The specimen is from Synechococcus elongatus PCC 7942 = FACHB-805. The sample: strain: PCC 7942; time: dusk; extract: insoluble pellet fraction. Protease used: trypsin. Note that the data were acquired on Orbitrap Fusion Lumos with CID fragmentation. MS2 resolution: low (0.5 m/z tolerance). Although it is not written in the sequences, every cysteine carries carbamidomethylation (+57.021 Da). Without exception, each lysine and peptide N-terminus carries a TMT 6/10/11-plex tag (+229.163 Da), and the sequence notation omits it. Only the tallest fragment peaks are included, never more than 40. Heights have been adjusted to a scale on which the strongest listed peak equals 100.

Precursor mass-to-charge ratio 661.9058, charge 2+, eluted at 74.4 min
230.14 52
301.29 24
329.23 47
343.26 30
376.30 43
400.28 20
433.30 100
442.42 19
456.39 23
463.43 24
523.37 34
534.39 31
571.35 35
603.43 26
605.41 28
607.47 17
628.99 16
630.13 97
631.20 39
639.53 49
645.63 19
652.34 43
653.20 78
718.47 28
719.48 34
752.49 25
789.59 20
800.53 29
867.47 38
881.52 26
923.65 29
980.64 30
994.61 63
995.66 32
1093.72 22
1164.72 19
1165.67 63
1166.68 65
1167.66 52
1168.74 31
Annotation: 301.29 a1, 329.23 b1, 376.30 y1, 442.42 b2, 463.43 y2, 534.39 y3, 571.35 b3, 605.41 y4, 653.20 p-H2O++, 718.47 b4, 752.49 y5, 789.59 b5, 881.52 y6, 994.61 y7, 995.66 y7 isotope
Top candidate: VIEFAASK
Probability correct: 0.99
Molecular formula: C56[13C]8H105N11[15N]2O16
Explained intensity: 35%